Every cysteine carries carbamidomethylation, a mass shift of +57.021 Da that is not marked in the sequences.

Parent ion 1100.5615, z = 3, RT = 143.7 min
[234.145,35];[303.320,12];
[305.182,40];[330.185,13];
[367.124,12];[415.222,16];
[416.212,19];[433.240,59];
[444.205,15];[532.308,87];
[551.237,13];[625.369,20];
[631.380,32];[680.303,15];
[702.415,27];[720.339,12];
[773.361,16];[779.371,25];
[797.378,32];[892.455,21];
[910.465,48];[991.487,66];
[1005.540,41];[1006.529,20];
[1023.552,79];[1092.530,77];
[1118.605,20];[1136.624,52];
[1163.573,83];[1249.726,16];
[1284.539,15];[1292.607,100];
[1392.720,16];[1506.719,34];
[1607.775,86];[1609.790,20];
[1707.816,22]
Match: TASQYFVLLILTDGAVTDVEATCEAVVQASK 99%
Modifications: only the fixed ones
Molecular formula: C145H235N35O50S
Theoretical neutral mass: 3298.6643 Da
Matched intensity: 87%
Bonds covered: 18 of 30
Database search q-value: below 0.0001
Protein match: Copine-1 (LOC100756430, A0A9J7H1G1)
Residues: 1336-1366
Protein's organism: Cricetulus griseus
Order not shown by the fragments: T1-Y5, F6-V7, T12-V16, D18-V19, C23-E24, S30-K31
Fragment annotation:
234.145 y2
305.182 y3
415.222 y4-H2O
416.212 y4-NH3
433.240 y4
532.308 y5
551.237 b5
631.380 y6
680.303 b6-H2O
702.415 y7
779.371 b7-H2O
797.378 b7
892.455 b8-H2O
910.465 b8
991.487 y9
1005.540 b9-H2O
1006.529 b9-NH3
1023.552 b9
1092.530 y10
1118.605 b10-H2O
1136.624 b10
1163.573 y11
1249.726 b11
1292.607 y12
1506.719 y14
1607.775 y15

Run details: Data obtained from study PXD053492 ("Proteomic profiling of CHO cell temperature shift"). The sample originates from Cricetulus griseus. Peptides were produced with trypsin as the protease. Fragmentation: HCD; instrument: Orbitrap Eclipse.